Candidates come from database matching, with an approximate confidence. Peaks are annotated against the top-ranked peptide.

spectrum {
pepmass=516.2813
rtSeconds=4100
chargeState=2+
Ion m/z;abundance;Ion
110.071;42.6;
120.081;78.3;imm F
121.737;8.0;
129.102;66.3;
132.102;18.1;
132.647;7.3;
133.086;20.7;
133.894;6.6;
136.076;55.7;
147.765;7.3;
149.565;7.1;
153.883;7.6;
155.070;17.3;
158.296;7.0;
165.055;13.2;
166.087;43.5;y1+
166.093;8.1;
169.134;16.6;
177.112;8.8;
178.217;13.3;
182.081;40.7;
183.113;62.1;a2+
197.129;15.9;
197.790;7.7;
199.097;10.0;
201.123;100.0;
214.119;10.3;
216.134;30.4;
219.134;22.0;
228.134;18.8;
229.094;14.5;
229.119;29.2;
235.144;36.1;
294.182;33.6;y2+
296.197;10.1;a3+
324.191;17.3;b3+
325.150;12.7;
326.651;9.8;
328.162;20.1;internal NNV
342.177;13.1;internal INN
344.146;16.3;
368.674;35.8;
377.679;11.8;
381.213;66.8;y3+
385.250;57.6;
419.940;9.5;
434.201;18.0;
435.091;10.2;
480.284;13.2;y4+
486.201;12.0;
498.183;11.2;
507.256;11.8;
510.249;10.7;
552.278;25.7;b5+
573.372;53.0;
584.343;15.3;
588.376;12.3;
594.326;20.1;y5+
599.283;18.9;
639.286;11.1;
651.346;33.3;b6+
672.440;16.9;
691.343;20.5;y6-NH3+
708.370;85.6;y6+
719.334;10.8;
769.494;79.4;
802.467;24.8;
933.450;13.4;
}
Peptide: [Gln->pyro-Glu]-QVINNVSKF
Confidence: 99%
Also possible: -
Monoisotopic mass: 1030.5447 Da
Error: +3.2 ppm
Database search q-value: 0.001
Protein's organism: Homo sapiens
Neutral mass: 1030.548 Da
Order not shown by the fragments: Q1-I3

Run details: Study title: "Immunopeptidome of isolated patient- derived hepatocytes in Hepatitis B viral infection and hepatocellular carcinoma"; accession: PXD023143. Sample source (organism): Homo sapiens. Recorded for this sample: extract: HLA-I bound peptides (immunoprecipitation). Take into account that no protease digestion was applied to these peptides. Fragmentation: HCD; instrument: Orbitrap Fusion Lumos.